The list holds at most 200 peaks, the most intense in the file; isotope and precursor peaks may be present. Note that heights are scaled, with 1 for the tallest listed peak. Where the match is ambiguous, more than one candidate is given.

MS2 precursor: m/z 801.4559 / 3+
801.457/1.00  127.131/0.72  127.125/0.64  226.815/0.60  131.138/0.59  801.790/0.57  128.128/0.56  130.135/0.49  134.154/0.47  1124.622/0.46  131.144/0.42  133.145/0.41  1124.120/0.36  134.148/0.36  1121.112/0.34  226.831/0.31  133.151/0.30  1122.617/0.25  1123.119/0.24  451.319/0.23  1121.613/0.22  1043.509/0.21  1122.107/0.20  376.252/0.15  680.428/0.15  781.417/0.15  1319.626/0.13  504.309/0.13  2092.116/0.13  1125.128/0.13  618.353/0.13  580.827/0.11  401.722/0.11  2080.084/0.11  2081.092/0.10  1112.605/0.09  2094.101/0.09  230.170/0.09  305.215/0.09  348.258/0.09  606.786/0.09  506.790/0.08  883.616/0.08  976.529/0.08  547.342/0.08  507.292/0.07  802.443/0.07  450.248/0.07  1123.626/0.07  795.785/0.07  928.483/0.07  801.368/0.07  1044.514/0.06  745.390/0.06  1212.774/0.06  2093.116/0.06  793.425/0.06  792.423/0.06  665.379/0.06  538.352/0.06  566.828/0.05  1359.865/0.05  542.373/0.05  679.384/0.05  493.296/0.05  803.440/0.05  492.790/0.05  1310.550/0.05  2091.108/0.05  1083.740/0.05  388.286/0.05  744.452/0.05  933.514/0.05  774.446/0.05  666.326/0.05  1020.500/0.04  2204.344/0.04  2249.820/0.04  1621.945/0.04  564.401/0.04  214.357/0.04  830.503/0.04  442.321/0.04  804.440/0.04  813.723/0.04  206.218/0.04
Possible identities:
* [TMTpro]-AQNYFDFESLK[TMTpro]K[TMTpro] | 99%
PTMs: a TMTpro tag on the N-terminus, a TMTpro tag on K11 and a TMTpro tag on K12
Elemental formula: C93[13C]21H175N19[15N]6O30
Theoretical neutral mass: 2401.3463 Da
Mass error: -0.2 ppm
Matched intensity: 60%
Cleavages seen: 10 of 11
Protein: Protein-P-II uridylyltransferase (glnD, Q6MLQ2)
Protein positions: 553-564
Neutral mass: 2401.346 Da
Order not fixed by the main ion series: S9-L10
Marked peaks: [(451.319, "y1"), (883.616, "y2"), (442.321, "y2++"), (1083.740, "y4"), (542.373, "y4++"), (1212.774, "y5"), (1359.865, "y6"), (680.428, "y6++"), (1621.945, "y8"), (376.252, "b1"), (504.309, "b2"), (618.353, "b3"), (781.417, "b4"), (928.483, "b5"), (1043.509, "b6"), (1319.626, "b8"), (976.529, "b11++"), (348.258, "a1"), (795.785, "precursor-NH3+++"), (801.457, "precursor+++"), (305.215, "whole tag"), (127.125, "reporter"), (127.131, "reporter"), (128.128, "reporter"), (130.135, "reporter"), (131.138, "reporter"), (131.144, "reporter"), (133.145, "reporter"), (133.151, "reporter"), (134.148, "reporter"), (134.154, "reporter"), (801.790, "precursor+++ isotope"), (1044.514, "b6 isotope")]

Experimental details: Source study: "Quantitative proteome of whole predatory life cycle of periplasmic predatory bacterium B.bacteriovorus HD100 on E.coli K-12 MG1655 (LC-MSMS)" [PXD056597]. The material is from Bdellovibrio bacteriovorus HD100. Experimental condition: strain: HD100 and K-12 MG1655; material: cell pellet; genotype: wild type; medium: Ca/HEPES buffer. Enzymatic digestion was performed using trypsin. Spectra from Orbitrap Fusion Lumos.